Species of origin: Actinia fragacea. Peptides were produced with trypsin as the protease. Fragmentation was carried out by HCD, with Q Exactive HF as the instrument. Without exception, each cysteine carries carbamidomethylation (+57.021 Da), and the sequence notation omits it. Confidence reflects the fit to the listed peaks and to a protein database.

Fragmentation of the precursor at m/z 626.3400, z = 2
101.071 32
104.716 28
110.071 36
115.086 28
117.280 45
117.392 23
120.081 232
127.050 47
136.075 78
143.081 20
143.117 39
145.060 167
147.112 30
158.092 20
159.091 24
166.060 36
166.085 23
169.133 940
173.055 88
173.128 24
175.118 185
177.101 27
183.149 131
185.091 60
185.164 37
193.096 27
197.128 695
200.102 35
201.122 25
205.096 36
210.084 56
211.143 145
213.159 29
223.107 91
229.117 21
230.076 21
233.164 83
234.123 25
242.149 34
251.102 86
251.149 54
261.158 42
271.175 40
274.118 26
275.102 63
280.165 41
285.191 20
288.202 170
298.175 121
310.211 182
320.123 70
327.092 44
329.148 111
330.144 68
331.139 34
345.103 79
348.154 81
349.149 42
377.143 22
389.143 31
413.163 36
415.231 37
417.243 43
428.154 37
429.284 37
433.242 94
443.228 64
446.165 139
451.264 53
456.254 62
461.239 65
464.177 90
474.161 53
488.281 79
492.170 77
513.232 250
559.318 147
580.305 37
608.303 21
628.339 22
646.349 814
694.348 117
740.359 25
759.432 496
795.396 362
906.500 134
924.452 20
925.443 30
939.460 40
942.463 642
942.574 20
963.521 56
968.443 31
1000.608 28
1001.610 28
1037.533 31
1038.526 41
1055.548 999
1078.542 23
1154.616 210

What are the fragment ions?
y1 +R	175.118
y2 +L	288.202
y3 +Y	451.264
y4 +E	580.305
y5 +N	694.348
y6 +T	795.396
y7 +F	942.463
y8 +L	1055.548
y9 +V	1154.616
b2 +PV	197.128
b3 +L	310.211
y1-NH3	158.092
y2-NH3	271.175
y7-H2O	924.452
y7-NH3	925.443
y8-H2O	1037.533
y8-NH3	1038.526
a2	169.133
int. VL-CO	185.164
int. VL	213.159
int. LF-CO	233.164
int. LF	261.158
Imm-F	120.081
Imm-Y	136.075

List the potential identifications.
PVLFTNEYLR, probability 99%

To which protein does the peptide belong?
Endothelin-converting enzyme 1-like (LOC116308221, A0A6P8J499, Actinia tenebrosa), residues 212 to 221.